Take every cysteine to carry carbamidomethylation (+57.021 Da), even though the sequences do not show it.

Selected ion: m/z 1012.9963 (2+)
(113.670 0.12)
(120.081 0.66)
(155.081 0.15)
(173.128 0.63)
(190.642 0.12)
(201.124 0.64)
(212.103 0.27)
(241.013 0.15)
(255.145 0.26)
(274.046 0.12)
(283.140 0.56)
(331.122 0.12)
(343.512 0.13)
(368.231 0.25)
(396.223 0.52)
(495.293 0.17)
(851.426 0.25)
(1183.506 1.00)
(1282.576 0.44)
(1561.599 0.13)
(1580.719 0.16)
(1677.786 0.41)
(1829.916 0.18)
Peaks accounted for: 120.08 imm. F, 155.08 int(PG), 173.13 a(2), 201.12 b(2), 212.10 int(PGG), 283.14 int(PGGA), 396.22 int(PGGAL), 851.43 y(8), 1183.51 y(11), 1282.58 y(12), 1580.72 y(16), 1677.79 y(17)
Proposed sequence: TVFPGGALVGCDAGYLNASR, probability 90%
Elemental formula: C88H137N25O28S
Error: -0.3 ppm
Share of listed intensity explained: 77%
Backbone bonds with an ion: 6 of 19
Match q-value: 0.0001
Neutral mass: 2023.978 Da
Residues the ladder does not order: T1-V2, G5-L8, G10-D12, A13-R20

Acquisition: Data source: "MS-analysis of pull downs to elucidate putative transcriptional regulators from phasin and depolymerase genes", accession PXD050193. The sample was prepared from Cupriavidus necator H16. For digestion, trypsin was used. Instrument: Q Exactive HF. Multiply charged fragments may be listed at their singly charged m/z, since the data were charge-deconvoluted.